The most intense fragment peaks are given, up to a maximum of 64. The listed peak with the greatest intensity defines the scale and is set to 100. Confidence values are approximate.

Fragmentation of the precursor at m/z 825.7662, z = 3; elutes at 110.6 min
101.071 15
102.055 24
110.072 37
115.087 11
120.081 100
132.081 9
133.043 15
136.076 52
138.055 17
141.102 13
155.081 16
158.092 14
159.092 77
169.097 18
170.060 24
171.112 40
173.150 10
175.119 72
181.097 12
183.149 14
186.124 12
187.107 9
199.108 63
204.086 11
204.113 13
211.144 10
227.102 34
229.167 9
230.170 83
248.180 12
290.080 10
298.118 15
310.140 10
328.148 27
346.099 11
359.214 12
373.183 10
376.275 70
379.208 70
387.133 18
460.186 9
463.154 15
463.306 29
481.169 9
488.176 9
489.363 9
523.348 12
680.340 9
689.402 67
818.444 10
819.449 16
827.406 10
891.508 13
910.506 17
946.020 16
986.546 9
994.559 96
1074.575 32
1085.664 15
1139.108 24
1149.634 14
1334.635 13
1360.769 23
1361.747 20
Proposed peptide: TPEC[Carbamidomethyl]PAGFVRPPLIIFSVDGFR [strong]
Molecular formula: C115H175N29O30S
Calculated mass: 2474.2780 Da
Mass error: -0.5 ppm
Cleavages seen: 10 of 21
Protein's organism: Canis lupus
Residues the ladder does not order: T1-P2, G7-R10, P11-I15, S17-D19, G20-F21
Fragment ions:
y1 175.119
y3 379.208
y6 680.340
y7 827.406
y12 1360.769
y16++ 910.506
y17++ 946.020
y18++ 994.559
y19++ 1074.575
y20++ 1139.108
b2 199.108
b3 328.148
b4 488.176
y1-NH3 158.092
y10-NH3 1149.634
b2-H2O 181.097
b3-H2O 310.140
a2 171.112
a4 460.186
int. PA-CO 141.102
int. PA 169.097
int. PL-CO 183.149
int. SV 187.107
int. PL 211.144
int. PE 227.102
int. EC[Carbamidomethyl] 290.080
int. PEC[Carbamidomethyl] 387.133
Imm-E 102.055
Imm-F 120.081
Imm-C(cam) 133.043

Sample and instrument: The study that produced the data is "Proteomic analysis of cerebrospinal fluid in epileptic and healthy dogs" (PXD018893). Sample organism: Canis lupus familiaris. Sample details: material: cerebrospinal fluid. The digestion used trypsin. Mass spectrometer used: Q Exactive Plus.